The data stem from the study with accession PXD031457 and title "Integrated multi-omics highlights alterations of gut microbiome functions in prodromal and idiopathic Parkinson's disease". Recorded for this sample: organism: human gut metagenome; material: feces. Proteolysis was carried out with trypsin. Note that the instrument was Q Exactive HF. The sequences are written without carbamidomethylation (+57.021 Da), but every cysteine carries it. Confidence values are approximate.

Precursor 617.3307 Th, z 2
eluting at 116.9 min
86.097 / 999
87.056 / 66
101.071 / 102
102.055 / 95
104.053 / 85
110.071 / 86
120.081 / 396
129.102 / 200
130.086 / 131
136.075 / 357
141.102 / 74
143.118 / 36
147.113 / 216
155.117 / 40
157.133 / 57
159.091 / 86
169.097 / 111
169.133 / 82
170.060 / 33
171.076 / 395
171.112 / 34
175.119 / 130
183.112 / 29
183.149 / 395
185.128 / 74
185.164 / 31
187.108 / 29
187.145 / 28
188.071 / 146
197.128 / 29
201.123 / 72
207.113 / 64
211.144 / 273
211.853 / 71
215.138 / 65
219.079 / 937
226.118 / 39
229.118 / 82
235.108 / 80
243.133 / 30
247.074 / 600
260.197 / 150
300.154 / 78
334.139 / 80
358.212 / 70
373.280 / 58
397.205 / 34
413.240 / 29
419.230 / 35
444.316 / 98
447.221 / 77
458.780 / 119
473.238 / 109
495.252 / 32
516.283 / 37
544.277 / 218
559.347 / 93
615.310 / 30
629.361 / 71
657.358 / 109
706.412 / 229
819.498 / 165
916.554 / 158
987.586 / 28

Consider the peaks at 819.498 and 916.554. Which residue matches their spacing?
Observed 97.056, residue mass 97.053, matched to proline (P).

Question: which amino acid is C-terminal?
Lysine (K)

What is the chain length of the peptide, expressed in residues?
A total of 11 residues.

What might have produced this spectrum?
DMAPLFDAILK
Assignment confidence: almost certain

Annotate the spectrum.
immonium L/I	86.097
a2	219.079
b2	247.074
immonium F	120.081
int. PL-CO	183.149
int. PL	211.144
y6	706.412
int. PLFDA	544.277
y1	147.113
y1-H2O	129.102
y7	819.498
y8	916.554
y2	260.197
y1-NH3	130.086
y8(2+)	458.780
int. AP	169.097
int. PLFDAI	657.358
int. PLFD	473.238
y4	444.316
y5	559.347
immonium M	104.053
int. FDA	334.139
int. DAI	300.154
int. LFDA	447.221
int. AP-CO	141.102
int. AI	185.128
int. PLF	358.212
y3	373.280
int. AI-CO	157.133
int. DAIL	413.240
y9	987.586

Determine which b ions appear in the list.
b2.

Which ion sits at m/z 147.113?
The m/z 147.113 peak is y1, meaning the last residue (K), charge 1+.